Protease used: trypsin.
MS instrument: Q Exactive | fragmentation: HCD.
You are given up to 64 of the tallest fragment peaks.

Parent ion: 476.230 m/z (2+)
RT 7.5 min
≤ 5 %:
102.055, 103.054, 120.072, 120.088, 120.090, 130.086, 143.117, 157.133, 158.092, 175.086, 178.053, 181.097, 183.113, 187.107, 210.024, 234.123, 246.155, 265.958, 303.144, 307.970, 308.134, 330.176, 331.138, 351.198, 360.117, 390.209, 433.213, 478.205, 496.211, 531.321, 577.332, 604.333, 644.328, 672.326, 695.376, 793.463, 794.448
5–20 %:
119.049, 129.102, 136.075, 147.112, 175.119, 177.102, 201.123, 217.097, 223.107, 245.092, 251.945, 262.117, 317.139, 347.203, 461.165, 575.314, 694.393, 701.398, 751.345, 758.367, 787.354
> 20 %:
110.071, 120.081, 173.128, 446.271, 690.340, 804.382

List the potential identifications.
FNS(fo)EVTAR (very likely)

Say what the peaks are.
y(1) (175.119) | y(2) (246.155) | y(3) (347.203) | y(4) (446.271) | y(5) (575.314) | y(6) (690.340) | y(7) (804.382) | b(2) (262.117) | y(1)-NH3 (158.092) | y(3)-NH3 (330.176) | y(6)-H2O (672.326) | y(7)-NH3 (787.354) | b(2)-NH3 (245.092) | b(3)-NH3 (360.117) | a(2) (234.123) | internal VT-CO (173.128) | internal VT-H2O (183.113) | internal VT (201.123) | imm(E) (102.055) | imm(F) (120.081)